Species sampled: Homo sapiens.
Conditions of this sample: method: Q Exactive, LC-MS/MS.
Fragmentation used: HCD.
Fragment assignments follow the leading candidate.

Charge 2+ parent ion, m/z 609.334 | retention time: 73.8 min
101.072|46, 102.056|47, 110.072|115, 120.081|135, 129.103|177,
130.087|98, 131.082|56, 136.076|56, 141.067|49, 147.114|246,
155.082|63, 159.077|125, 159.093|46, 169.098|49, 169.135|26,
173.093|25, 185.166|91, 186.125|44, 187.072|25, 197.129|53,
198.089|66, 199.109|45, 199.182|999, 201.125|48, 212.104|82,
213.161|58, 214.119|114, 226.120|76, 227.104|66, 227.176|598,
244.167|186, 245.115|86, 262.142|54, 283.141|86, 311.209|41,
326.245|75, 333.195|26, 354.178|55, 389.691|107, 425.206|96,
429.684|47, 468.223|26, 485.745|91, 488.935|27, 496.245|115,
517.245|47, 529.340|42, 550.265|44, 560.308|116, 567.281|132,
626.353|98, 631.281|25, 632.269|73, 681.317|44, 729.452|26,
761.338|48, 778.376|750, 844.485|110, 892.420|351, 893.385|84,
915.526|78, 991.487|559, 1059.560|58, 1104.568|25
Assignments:
147.11 y1 +K
262.14 y2 +D
425.21 y3 +Y
496.25 y4 +A
567.28 y5 +A
681.32 y6 +N
778.38 y7 +P
389.69 y7²⁺
892.42 y8 +N
991.49 y9 +V
1104.57 y10 +I
227.18 b2 +II
326.25 b3 +V
129.10 y1-H2O
130.09 y1-NH3
245.12 y2-NH3
199.18 a2
185.17 internal IV-CO
186.13 internal VN-CO
212.10 internal NP
213.16 internal IV
214.12 internal VN
283.14 internal PNA
354.18 internal PNAA
517.25 internal PNAAY
632.27 internal PNAAYD
136.08 immonium Y
Putative peptide: IIVNPNAAYDK (secure)
Mods: none
Chemical formula: C55H88N14O17
Theoretical neutral mass: 1216.6452 Da
Taxon: Homo sapiens